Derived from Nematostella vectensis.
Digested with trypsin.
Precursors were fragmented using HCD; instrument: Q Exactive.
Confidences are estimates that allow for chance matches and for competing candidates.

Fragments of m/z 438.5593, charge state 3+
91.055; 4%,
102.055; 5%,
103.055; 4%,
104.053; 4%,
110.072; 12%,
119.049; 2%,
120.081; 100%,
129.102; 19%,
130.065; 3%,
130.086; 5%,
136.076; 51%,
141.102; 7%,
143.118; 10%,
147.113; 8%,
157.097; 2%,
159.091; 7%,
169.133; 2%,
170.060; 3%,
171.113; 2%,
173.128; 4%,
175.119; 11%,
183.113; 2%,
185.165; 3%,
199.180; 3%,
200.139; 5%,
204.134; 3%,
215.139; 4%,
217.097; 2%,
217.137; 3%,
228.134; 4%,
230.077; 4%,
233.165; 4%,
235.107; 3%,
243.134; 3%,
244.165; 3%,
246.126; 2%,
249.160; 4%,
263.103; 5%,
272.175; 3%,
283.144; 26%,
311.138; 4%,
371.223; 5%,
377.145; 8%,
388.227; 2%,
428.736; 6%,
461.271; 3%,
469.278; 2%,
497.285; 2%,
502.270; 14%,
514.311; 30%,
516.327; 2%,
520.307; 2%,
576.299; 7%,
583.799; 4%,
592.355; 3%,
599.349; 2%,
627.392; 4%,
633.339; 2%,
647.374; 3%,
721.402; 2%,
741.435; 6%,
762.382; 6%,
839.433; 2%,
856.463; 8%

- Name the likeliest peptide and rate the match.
  1. FYFDNLPNKR (99%)

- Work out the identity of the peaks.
  y1 = 175.119; y4 = 514.311; y5 = 627.392; y6 = 741.435; y6++ = 371.223; y7 = 856.463; y7++ = 428.736; y8++ = 502.270; y9++ = 583.799; b2 = 311.138; y4-NH3 = 497.285; y7-NH3 = 839.433; a2 = 283.144; internal-NL-CO = 200.139; internal-NL = 228.134; internal-DN = 230.077; internal-FD-CO = 235.107; internal-FD = 263.103; internal-FDN = 377.145; imm(F) = 120.081; imm(Y) = 136.076

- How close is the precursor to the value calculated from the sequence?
  We calculate m/z 438.5594, so the error is -0.3 ppm.